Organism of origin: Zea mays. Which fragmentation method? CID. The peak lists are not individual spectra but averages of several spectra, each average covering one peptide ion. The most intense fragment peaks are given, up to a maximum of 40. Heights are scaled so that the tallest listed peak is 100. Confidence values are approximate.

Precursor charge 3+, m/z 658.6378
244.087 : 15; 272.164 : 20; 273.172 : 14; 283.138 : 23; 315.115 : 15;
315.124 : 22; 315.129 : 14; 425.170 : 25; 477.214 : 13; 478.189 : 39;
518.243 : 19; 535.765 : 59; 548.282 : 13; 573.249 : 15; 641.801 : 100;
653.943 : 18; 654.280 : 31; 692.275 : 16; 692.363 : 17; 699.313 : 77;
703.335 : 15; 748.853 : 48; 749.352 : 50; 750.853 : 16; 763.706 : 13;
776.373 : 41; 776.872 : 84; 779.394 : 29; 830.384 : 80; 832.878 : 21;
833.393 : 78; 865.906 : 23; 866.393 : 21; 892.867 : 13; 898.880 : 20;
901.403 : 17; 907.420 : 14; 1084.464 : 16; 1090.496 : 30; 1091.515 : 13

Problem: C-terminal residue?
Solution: R (arginine).

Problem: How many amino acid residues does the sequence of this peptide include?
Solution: The peptide has 18 residues.

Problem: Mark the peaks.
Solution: 692.363 -> y5; 779.394 -> y6; 535.765 -> y9++; 641.801 -> y11++; 699.313 -> y12++; 748.853 -> y13++; 830.384 -> y14++; 865.906 -> y15++; 901.403 -> y16++; 244.087 -> b3; 315.129 -> b4; 478.189 -> b5; 692.275 -> b7; 749.352 -> y13++ 13C; 866.393 -> y15++ 13C

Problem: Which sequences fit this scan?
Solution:
#1 DGAAYVDPDPGHSFQEIR (0.99)

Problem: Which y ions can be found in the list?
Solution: y5, y6, y9, y11, y12, y13, y14, y15 and y16.

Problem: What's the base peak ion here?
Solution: m/z 641.801, ion y11++, the last 11 residues (PDPGHSFQEIR), charge 2+.

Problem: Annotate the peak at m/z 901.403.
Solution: m/z 901.403 is identified as y16++, representing the last 16 residues (AAYVDPDPGHSFQEIR), charge 2+.